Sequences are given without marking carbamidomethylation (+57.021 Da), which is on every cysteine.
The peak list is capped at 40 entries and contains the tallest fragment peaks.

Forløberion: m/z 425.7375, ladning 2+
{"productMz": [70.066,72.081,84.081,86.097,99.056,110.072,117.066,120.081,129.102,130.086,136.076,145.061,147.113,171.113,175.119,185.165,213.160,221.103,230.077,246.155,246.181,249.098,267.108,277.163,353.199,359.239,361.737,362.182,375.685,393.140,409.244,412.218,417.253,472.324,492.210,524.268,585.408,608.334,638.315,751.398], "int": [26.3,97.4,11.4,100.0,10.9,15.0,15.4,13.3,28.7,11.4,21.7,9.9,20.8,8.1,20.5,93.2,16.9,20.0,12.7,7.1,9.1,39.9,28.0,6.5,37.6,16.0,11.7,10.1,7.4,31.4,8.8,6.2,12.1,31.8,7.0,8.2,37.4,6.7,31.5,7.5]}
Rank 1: VINDYVK, probability 0.99
Modified residues: none | Formula: C39H63N9O12 | Calculated monoisotopic mass: 849.4596 Da | Mass error: +1.0 ppm | Matched intensity: 57% | Bond coverage: 6 of 6 | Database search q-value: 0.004 | Order not shown by the fragments: none
Identified fragments: 86.097 L/I immonium, 72.081 V immonium, 185.165 a2, 638.315 y5, 393.140 NDY internal, 129.102 y1-H2O, 136.076 Y immonium, 147.113 y1, 213.160 b2, 230.077 ND internal, 130.086 y1-NH3, 84.081 K-NH3 immonium, 246.181 y2, 409.244 y3, 524.268 y4, 751.398 y6, 492.210 NDYV internal

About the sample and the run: Proteins were cut into peptides with trypsin.